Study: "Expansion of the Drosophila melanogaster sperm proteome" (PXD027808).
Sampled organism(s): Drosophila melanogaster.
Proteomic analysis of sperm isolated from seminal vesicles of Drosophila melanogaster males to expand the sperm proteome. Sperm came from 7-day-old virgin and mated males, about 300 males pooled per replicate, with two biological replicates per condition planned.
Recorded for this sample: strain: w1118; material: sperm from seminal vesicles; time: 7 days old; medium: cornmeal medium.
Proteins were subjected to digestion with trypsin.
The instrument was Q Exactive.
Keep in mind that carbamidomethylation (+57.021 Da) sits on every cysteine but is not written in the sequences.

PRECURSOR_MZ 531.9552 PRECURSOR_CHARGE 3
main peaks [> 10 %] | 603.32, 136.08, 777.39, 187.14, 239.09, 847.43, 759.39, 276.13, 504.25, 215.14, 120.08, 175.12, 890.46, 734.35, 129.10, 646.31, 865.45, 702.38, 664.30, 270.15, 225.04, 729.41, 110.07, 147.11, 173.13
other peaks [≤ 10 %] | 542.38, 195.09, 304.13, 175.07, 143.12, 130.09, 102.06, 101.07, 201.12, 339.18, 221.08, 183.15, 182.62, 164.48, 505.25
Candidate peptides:
- GHPIPLNYVVNNTR (prob. 0.90)
Modified residues: none
Formula: C71H112N22O20
Calculated mass: 1592.8423 Da
Error: +0.9 ppm
Explained intensity: 36%
Backbone bonds with an ion: 6 of 13
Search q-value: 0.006
Organism: Drosophila melanogaster
Residues whose order the peaks leave open: G1-H2, P3-N7, N11-T13
Assigned peaks: H immonium 110.07 | Y immonium 136.08 | y(1) 175.12 | b(2) 195.09 | y(4) 504.25 | y(5) 603.32 | y(6) 702.38 | b(7) 729.41 | y(7) 865.45